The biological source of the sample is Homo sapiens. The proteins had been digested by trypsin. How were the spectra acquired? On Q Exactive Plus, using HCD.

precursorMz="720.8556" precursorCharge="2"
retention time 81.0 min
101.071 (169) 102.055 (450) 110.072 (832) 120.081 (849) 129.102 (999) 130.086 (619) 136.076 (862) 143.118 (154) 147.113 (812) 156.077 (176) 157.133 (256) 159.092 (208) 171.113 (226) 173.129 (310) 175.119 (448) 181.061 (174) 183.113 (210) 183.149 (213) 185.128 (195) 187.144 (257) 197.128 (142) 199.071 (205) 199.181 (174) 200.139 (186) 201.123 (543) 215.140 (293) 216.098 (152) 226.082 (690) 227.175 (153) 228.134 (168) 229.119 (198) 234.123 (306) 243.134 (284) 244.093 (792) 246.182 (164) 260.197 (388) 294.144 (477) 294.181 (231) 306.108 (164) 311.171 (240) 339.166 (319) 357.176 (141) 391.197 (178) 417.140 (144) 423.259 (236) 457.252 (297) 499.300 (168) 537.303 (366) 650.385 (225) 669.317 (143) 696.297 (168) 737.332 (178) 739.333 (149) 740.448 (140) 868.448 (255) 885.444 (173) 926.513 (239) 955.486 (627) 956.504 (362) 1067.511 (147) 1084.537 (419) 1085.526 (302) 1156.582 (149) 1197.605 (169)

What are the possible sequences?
{"ENLESW(diox)LNYLK": "90%"}

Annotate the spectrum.
a1+ = 102.055; y1-H2O+ = 129.102; y1-NH3+ = 130.086; imm Y = 136.076; y1+ = 147.113; imm W = 159.092; a2+ = 216.098; b2-H2O+ = 226.082; b2+ = 244.093; y2+ = 260.197; b3-H2O+ = 339.166; b3+ = 357.176; int. LNY = 391.197; y3+ = 423.259; y4+ = 537.303; y5+ = 650.385; y6+ = 868.448; y7+ = 955.486; y8-NH3+ = 1067.511; y8+ = 1084.537; y9+ = 1197.605